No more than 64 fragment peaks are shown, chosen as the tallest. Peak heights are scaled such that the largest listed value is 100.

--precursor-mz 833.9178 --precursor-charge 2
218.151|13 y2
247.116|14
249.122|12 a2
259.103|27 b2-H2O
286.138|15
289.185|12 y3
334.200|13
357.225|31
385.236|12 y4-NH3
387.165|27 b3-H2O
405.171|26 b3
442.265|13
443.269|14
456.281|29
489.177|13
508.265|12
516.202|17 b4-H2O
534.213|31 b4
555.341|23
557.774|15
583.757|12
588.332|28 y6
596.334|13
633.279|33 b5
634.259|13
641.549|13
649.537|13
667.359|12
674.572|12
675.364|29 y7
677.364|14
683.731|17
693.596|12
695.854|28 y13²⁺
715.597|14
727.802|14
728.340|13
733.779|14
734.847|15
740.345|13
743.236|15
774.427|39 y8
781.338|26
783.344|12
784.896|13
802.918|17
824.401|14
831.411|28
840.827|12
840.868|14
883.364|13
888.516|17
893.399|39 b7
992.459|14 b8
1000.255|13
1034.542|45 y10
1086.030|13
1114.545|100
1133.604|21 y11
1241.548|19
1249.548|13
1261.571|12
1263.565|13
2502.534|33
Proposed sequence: EFQEVM(+15.99)LVSGELAAK
Probability correct: 99%
Molecular formula: C73H119N17O25S
Theoretical neutral mass: 1665.8284 Da
Intensity explained: 36%
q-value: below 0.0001
Protein's organism: Bos taurus

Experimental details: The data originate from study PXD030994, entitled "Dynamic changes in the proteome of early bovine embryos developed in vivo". The biological material was derived from Bos taurus. Conditions of this sample: strain: Holstein (donor dams); material: pooled embryos; setting: developed in vivo; time: blastocyst. The proteins underwent trypsin digestion. Instrument of acquisition: timsTOF Pro.